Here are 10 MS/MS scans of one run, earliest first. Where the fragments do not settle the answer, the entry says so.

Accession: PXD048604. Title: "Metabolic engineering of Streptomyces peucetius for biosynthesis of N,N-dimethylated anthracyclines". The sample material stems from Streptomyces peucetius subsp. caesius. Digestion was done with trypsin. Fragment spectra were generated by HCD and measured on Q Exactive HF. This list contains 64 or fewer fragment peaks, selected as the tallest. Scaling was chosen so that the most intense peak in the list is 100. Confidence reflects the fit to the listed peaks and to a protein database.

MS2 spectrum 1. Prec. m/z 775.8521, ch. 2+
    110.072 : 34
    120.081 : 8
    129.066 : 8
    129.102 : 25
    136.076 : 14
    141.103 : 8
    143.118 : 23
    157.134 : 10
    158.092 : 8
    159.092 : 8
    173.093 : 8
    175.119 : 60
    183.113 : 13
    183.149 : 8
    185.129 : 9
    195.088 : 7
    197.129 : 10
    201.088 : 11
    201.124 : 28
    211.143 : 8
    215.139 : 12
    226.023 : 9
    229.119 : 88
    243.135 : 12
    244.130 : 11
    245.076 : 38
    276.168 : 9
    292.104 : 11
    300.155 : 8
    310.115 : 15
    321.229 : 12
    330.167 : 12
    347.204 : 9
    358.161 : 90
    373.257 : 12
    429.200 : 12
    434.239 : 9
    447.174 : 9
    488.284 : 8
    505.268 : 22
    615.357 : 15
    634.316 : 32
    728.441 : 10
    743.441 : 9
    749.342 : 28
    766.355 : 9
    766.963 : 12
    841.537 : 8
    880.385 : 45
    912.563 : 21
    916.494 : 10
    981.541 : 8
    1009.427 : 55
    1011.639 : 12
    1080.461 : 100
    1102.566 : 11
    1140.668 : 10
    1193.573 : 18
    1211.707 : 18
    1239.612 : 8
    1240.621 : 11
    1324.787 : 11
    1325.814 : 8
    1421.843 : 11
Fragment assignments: 157.134 = internal-IA-CO | 158.092 = y1-NH3 | 173.093 = internal-AT | 175.119 = y1 | 185.129 = internal-IA | 201.088 = internal-AE | 201.124 = a2 | 215.139 = internal-EI-CO | 229.119 = b2 | 243.135 = internal-EI | 245.076 = internal-DE | 276.168 = y2 | 330.167 = a3 | 347.204 = y3 | 358.161 = b3 | 429.200 = internal-DEIA | 434.239 = y4 | 505.268 = y5 | 634.316 = y6 | 749.342 = y7 | 880.385 = y8 | 1009.427 = y9 | 1080.461 = y10
Best candidate: LDEIAEMDEASATR (confidence 99%)

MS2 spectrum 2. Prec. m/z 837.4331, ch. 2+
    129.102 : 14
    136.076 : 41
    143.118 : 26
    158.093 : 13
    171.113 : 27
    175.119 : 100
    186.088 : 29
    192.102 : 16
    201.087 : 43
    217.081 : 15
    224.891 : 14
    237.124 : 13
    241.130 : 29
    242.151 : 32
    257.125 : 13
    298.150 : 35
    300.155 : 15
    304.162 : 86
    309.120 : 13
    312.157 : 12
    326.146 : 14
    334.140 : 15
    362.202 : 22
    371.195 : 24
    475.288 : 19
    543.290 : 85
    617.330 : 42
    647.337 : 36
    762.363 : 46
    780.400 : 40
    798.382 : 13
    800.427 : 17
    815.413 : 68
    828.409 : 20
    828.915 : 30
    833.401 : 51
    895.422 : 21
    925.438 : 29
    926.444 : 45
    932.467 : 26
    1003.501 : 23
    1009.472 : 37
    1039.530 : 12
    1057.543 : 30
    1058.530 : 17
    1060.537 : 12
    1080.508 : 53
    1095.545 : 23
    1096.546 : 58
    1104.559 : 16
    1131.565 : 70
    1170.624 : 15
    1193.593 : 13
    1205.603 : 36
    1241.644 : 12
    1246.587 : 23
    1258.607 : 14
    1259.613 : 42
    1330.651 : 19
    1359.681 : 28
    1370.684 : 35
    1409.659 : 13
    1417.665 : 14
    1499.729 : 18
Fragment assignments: no ion series assigned
Best candidate: unassigned

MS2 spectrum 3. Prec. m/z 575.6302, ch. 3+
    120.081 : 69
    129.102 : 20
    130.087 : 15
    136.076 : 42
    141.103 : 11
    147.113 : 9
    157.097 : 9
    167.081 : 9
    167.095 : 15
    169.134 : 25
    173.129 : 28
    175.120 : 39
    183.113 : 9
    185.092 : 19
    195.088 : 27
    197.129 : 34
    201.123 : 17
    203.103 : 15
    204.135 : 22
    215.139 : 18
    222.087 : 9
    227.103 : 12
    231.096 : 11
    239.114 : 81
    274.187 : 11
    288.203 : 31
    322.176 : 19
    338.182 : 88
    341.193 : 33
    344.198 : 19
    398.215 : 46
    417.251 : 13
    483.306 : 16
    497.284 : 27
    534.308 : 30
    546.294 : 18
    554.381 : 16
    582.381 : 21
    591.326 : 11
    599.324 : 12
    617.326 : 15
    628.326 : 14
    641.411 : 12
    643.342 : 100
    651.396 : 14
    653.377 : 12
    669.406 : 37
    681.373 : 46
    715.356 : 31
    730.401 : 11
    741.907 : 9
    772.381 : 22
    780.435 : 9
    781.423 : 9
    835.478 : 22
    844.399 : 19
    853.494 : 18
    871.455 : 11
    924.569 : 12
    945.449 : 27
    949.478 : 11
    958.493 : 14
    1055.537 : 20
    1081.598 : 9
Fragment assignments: 120.081 = imm F | 129.102 = y1-H2O | 130.087 = y1-NH3 | 147.113 = y1 | 239.114 = b2 | 338.182 = b3 | 341.193 = y2 | 344.198 = internal-PVF | 398.215 = y3 | 497.284 = y4 | 534.308 = b5 | 628.326 = y5 | 653.377 = a6 | 681.373 = b6 | 715.356 = y6 | 780.435 = b7 | 844.399 = y7 | 945.449 = y8
Best candidate: THVPVFVTESMVGH(cam)K (confidence 75%)

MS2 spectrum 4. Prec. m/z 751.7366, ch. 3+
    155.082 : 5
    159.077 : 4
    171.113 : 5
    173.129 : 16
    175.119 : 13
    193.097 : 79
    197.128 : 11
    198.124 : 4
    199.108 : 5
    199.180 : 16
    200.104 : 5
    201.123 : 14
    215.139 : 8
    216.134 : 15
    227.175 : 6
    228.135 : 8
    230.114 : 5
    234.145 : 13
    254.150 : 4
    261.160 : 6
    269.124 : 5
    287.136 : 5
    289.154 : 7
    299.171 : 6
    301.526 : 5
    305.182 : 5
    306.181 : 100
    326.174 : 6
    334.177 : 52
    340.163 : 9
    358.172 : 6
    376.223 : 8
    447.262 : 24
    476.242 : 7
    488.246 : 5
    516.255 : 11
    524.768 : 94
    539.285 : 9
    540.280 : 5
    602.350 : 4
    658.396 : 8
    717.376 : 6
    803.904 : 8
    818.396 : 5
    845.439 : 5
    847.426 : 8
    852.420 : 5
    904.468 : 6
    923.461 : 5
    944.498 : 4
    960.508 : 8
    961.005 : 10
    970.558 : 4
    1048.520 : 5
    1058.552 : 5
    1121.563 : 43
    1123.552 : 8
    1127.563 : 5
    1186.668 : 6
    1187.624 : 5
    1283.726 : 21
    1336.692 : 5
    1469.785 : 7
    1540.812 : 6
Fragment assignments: 159.077 = internal-SA | 171.113 = internal-PT-CO | 173.129 = internal-IS-CO | 193.097 = a1 | 199.108 = internal-PT | 199.180 = internal-LL-CO | 200.104 = internal-AAG | 201.123 = internal-IS | 216.134 = y2-H2O | 227.175 = internal-LL | 230.114 = internal-SAA | 234.145 = y2 | 287.136 = internal-SAAG | 305.182 = y3 | 306.181 = a2 | 334.177 = b2 | 376.223 = y4 | 447.262 = b3 | 539.285 = y5 | 803.904 = y18^2 | 847.426 = y19^2 | 852.420 = y9 | 923.461 = y10 | 960.508 = y21^2 | 961.005 = y21^2 isotope | 1121.563 = y12 | 1336.692 = y14
Best candidate: (cam)-YLLISAAGASKPTAGNAAYAASK (confidence 70%)

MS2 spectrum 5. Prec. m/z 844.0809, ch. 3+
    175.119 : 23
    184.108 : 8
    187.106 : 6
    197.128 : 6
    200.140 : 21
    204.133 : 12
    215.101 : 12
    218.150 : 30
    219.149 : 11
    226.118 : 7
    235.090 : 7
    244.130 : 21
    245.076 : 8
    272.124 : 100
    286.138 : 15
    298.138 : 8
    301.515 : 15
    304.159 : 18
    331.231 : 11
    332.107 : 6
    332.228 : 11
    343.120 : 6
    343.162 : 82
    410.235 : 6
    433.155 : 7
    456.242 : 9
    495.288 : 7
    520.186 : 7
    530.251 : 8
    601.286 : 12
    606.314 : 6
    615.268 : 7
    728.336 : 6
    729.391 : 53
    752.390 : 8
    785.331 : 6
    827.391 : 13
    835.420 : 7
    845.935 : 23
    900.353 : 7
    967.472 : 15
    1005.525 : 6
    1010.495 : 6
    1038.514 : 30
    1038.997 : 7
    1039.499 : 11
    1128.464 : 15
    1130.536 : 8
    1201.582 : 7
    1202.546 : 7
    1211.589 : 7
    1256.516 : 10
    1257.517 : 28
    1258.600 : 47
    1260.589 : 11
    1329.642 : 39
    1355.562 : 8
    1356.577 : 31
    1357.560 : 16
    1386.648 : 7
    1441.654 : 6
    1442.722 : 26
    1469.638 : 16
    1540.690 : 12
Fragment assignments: 187.106 = y2-NH3 | 204.133 = y2 | 244.130 = a2 | 272.124 = b2 | 332.107 = internal-TDD | 332.228 = y3 | 343.162 = b3 | 433.155 = internal-TTDD | 456.242 = b4 | 495.288 = y4 | 601.286 = y10^2 | 606.314 = y5-NH3 | 752.390 = y6 | 967.472 = y8 | 1038.514 = y9 | 1201.582 = b11 | 1258.600 = y11 | 1329.642 = b13 | 1442.722 = y13
Best candidate: (cam)-VDALTTDDSILAGYASQEQYKGK (confidence 70%)

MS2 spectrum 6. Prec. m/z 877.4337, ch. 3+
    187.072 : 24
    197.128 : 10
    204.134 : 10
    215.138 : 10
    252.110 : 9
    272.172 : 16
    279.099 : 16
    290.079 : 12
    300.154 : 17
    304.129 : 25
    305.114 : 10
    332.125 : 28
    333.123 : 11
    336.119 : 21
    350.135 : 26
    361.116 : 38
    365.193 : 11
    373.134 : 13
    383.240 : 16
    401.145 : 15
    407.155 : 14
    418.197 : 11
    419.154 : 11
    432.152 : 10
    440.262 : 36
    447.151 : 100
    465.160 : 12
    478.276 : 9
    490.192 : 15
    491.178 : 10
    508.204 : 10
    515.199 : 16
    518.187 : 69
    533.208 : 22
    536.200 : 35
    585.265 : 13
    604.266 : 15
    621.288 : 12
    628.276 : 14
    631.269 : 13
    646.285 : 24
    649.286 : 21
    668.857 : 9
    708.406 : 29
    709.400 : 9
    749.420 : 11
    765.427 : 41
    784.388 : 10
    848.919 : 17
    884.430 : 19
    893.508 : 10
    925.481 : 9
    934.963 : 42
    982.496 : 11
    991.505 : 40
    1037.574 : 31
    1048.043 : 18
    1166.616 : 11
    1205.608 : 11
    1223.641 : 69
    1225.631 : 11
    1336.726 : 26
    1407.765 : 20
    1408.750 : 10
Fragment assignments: 187.072 = b2 | 197.128 = internal-IT-H2O | 204.134 = y1 | 215.138 = internal-IT | 279.099 = internal-YD | 290.079 = internal-C(cam)E | 300.154 = internal-DAI | 332.125 = b3-H2O | 333.123 = internal-TAC(cam) | 336.119 = internal-GYD | 350.135 = b3 | 361.116 = internal-AC(cam)E | 407.155 = internal-GYDA | 432.152 = internal-AC(cam)EA | 440.262 = y3 | 447.151 = b4-H2O | 465.160 = b4 | 508.204 = a5 | 518.187 = b5-H2O | 536.200 = b5 | 621.288 = a6 | 631.269 = b6-H2O | 649.286 = b6 | 668.857 = y12^2 | 765.427 = y6 | 848.919 = y15^2 | 884.430 = y16^2 | 934.963 = y17^2 | 982.496 = y18-H2O^2 | 991.505 = y18^2 | 1037.574 = y9 | 1048.043 = y19^2 | 1166.616 = y10 | 1223.641 = y11 | 1336.726 = y12 | 1407.765 = y13
Best candidate: EGYDAIITAC(cam)EALGEGSKPLDHVK(cam) (confidence 40%); or EGYDAIITAC(cam)EALGEGSKPLDH(cam)VK (confidence 25%); or EGYDAIITAC(cam)EALGEGSK(cam)PLDHVK (confidence 5%)
Same sequence; the site is what is uncertain.

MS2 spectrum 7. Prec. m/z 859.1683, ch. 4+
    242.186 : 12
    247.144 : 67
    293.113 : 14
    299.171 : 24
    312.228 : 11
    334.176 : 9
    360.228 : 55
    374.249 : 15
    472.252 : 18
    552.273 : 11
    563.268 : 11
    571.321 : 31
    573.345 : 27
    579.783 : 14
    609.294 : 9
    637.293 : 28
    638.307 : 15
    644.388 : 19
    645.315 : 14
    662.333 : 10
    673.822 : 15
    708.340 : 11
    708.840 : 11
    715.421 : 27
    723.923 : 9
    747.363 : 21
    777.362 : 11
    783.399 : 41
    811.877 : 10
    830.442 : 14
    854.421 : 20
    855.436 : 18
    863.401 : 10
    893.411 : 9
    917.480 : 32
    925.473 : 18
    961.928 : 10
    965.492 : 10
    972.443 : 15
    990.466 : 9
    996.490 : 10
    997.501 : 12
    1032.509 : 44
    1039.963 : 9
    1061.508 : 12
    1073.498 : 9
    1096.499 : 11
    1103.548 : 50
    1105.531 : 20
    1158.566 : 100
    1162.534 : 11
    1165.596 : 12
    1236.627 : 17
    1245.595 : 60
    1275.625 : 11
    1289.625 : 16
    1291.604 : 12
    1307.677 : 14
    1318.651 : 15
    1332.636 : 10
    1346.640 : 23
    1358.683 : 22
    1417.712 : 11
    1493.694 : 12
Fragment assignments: 374.249 = y3 | 552.273 = y12^2 | 573.345 = y6 | 637.293 = internal-PTETAH | 644.388 = y7 | 645.315 = y13^2 | 673.822 = y14^2 | 715.421 = y8 | 747.363 = y15^2 | 811.877 = y16^2 | 830.442 = y9 | 854.421 = prec-H2O^4 | 893.411 = y17^2 | 917.480 = y10 | 972.443 = y19^2 | 1032.509 = y11 | 1073.498 = y31^3 | 1103.548 = y12 | 1289.625 = y13 | 1291.604 = y25^2 | 1346.640 = y14 | 1493.694 = y15
Best candidate: TLPTETAHPELEGLGTYEFGWADSDAAGAAAKR via the M+1 peak (confidence 99%)

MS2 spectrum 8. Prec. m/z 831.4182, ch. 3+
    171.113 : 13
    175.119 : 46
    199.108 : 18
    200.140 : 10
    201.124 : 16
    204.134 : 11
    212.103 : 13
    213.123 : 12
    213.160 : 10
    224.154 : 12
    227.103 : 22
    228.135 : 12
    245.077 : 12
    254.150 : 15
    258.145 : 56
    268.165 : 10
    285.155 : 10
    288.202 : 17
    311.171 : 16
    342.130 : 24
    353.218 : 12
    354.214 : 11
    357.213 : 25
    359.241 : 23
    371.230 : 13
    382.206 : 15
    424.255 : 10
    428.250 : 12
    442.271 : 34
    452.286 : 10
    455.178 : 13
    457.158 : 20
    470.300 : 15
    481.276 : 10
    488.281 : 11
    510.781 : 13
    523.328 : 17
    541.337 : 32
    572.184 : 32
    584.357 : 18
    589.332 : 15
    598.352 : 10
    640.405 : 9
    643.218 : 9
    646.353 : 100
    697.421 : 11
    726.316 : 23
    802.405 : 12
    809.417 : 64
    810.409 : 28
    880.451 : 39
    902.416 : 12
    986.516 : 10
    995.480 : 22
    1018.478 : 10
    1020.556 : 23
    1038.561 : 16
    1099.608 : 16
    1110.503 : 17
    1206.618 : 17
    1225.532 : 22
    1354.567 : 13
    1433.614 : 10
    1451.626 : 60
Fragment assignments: 171.113 = internal-AV | 175.119 = y1 | 199.108 = internal-PE-CO | 213.160 = internal-VL | 227.103 = internal-PE | 228.135 = internal-AVG | 245.077 = internal-ED | 258.145 = b3 | 288.202 = y2 | 342.130 = internal-PED | 357.213 = b4 | 359.241 = y3 | 452.286 = b5-H2O | 457.158 = internal-PEDD | 470.300 = b5 | 488.281 = y4 | 523.328 = b6-H2O | 541.337 = b6 | 572.184 = internal-PEDDD | 589.332 = y5 | 640.405 = b7 | 643.218 = internal-PEDDDA | 646.353 = y6 | 697.421 = b8 | 726.316 = y13^2 | 809.417 = y7 | 880.451 = y8 | 995.480 = y9 | 1110.503 = y10 | 1225.532 = y11 | 1354.567 = y12 | 1433.614 = y13-H2O | 1451.626 = y13
Best candidate: SAVVLAVGLGTAPEDDDAYGTEALR via the M+2 peak (confidence 99%)

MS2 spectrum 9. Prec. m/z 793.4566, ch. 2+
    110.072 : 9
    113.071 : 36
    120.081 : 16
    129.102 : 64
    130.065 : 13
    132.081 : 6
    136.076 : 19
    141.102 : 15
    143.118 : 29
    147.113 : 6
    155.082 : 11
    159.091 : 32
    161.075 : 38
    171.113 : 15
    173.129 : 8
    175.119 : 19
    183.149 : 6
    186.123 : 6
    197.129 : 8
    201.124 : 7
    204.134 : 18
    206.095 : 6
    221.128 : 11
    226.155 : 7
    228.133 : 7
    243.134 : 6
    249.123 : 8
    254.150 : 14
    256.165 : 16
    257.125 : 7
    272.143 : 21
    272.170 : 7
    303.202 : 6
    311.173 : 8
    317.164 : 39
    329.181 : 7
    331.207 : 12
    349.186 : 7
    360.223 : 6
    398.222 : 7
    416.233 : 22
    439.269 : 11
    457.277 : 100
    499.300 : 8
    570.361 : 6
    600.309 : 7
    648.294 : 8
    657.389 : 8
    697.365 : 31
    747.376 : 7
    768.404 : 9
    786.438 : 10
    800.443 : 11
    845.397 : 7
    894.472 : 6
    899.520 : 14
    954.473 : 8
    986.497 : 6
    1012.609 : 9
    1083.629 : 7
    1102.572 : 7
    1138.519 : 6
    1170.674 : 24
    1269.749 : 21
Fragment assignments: 129.102 = y1-H2O | 147.113 = y1 | 161.075 = a1 | 186.123 = y2-H2O | 204.134 = y2 | 254.150 = internal-PGV | 303.202 = y3 | 311.173 = internal-PGVG | 317.164 = b2 | 360.223 = y4 | 398.222 = b3-H2O | 416.233 = b3 | 457.277 = y5 | 570.361 = y6 | 657.389 = y7 | 786.438 = y8 | 899.520 = y9 | 1012.609 = y10 | 1170.674 = y12 | 1269.749 = y13
Best candidate: (cam)-MKVSALLESLPGVGK (confidence 50%); or MK(cam)VSALLESLPGVGK (confidence 15%); or M(cam)KVSALLESLPGVGK (confidence 10%)
Same sequence; the site is what is uncertain.

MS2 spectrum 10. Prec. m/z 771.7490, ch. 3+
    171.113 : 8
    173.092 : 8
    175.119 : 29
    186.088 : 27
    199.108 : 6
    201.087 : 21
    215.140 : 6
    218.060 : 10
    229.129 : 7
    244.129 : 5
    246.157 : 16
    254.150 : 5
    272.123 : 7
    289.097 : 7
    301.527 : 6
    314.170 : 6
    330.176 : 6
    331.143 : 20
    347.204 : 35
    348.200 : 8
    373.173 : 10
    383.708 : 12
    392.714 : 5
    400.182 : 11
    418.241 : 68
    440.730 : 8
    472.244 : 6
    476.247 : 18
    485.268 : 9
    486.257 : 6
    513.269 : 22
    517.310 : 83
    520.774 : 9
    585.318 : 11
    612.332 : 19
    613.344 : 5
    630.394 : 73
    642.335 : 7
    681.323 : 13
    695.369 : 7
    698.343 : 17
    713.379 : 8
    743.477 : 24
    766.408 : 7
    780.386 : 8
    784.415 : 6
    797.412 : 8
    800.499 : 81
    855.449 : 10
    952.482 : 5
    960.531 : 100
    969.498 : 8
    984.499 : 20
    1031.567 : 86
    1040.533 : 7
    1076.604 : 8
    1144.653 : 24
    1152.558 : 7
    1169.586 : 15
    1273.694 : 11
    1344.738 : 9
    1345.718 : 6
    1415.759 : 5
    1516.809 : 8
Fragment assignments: 171.113 = internal-GL | 173.092 = internal-TA | 175.119 = y1 | 186.088 = b2 | 199.108 = internal-PT | 201.087 = internal-AE | 218.060 = internal-C(cam)G | 229.129 = y2-NH3 | 244.129 = internal-TAA | 246.157 = y2 | 272.123 = internal-AAE | 289.097 = internal-AC(cam)G | 314.170 = internal-AEL | 330.176 = y3-NH3 | 331.143 = internal-C(cam)GL | 347.204 = y3 | 373.173 = internal-TAAE | 400.182 = internal-PTSN | 418.241 = y4 | 513.269 = internal-PTSNI | 517.310 = y5 | 612.332 = internal-PTSNIV | 630.394 = y6 | 681.323 = b7-NH3 | 698.343 = b7 | 743.477 = y7 | 780.386 = b8-NH3 | 797.412 = b8 | 800.499 = y8 | 952.482 = b10-NH3 | 960.531 = y9 | 969.498 = b10 | 1031.567 = y10 | 1040.533 = b11 | 1144.653 = y11 | 1152.558 = b12-NH3 | 1169.586 = b12 | 1273.694 = y12 | 1344.738 = y13 | 1415.759 = y14 | 1516.809 = y15
Best candidate: NAPTSNIVTAAELAC(cam)GLLVATAR (confidence 99%)